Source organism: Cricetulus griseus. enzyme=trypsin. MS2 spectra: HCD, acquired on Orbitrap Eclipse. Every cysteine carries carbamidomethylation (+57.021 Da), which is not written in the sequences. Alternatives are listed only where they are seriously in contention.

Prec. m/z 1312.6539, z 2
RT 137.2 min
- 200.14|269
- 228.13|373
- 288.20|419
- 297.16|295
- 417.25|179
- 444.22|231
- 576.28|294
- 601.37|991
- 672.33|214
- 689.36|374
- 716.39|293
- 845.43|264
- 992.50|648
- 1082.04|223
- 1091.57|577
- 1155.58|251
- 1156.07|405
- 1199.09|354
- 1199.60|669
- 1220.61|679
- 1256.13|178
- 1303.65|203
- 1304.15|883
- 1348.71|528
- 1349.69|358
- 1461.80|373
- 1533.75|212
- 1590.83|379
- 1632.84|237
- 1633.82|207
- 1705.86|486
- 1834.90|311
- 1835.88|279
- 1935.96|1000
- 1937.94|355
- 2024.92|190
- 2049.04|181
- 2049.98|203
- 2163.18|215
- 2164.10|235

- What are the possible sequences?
  * NLSFNITEDELKEVFEDALEIR | secure

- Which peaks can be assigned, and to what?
  200.14 is a2, 228.13 is b2, 288.20 is y2, 297.16 is b3-H2O, 417.25 is y3, 444.22 is b4-H2O, 576.28 is b5, 601.37 is y5, 672.33 is b6-NH3, 689.36 is b6, 716.39 is y6, 845.43 is y7, 992.50 is y8, 1082.04 is y18++, 1091.57 is y9, 1155.58 is y19++, 1199.09 is y20++, 1199.60 is y20++ isotope, 1220.61 is y10, 1303.65 is precursor-H2O++, 1304.15 is precursor-NH3++, 1348.71 is y11, 1461.80 is y12, 1533.75 is b13, 1590.83 is y13, 1705.86 is y14, 1834.90 is y15, 1935.96 is y16, 2049.04 is y17

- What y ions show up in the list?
  y2, y3, y5, y6, y7, y8, y9, y10, y11, y12, y13, y14, y15, y16, y17, y18, y19 and y20.

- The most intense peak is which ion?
  That's y16 at m/z 1935.96, in other words the last 16 residues (TEDELKEVFEDALEIR), charge 1+.

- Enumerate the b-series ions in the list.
  b2, b5, b6 and b13.